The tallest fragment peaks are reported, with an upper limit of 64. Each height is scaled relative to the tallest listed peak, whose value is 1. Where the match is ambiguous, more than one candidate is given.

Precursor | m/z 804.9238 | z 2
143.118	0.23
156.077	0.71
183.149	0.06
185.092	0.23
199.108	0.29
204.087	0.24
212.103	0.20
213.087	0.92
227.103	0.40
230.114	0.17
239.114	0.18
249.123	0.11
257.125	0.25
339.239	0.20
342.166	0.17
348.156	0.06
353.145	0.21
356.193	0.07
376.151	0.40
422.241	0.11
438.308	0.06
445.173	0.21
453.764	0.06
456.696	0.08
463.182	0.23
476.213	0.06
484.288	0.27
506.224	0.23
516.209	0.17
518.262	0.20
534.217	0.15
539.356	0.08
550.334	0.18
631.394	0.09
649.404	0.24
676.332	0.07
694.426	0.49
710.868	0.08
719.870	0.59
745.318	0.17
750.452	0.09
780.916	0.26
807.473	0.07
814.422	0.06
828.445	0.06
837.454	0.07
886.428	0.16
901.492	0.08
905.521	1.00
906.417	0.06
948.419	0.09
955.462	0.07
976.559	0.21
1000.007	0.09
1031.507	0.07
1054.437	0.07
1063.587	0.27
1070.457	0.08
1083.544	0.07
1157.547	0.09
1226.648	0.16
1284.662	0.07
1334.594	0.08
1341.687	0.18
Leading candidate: GLPDYSAPNPIKVTH - almost certain
Mods: none | Calculated monoisotopic mass: 1607.8308 Da | Precursor error: +1.4 ppm | Matched intensity: 51% | Source protein: Extracellular sulfatase Sulf-2 (Sulf2, Q8CFG0) | Taxon: Mus musculus | Measured neutral mass: 1607.833 Da | Order not fixed by the main ion series: G1-L2, P8-N9, P10-I11
Explained peaks: a2+ at 143.12; y1+ at 156.08; y2-H2O+ at 239.11; y2+ at 257.13; PIK internal at 339.24; y3+ at 356.19; PDY internal at 376.15; PNPI internal at 422.24; PIKV internal at 438.31; PDYS internal at 463.18; y4+ at 484.29; PDYSA internal at 534.22; PIKVT internal at 539.36; PNPIK internal at 550.33; PNPIKV internal at 649.40; y6+ at 694.43; y13-H2O++ at 710.87; y13++ at 719.87; y8+ at 905.52; y9+ at 976.56; y10+ at 1063.59; y11+ at 1226.65; y12+ at 1341.69

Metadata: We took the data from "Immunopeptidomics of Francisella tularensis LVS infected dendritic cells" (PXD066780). The analysis was done without digesting the sample with a protease. The experiment used Q Exactive as its mass spectrometer.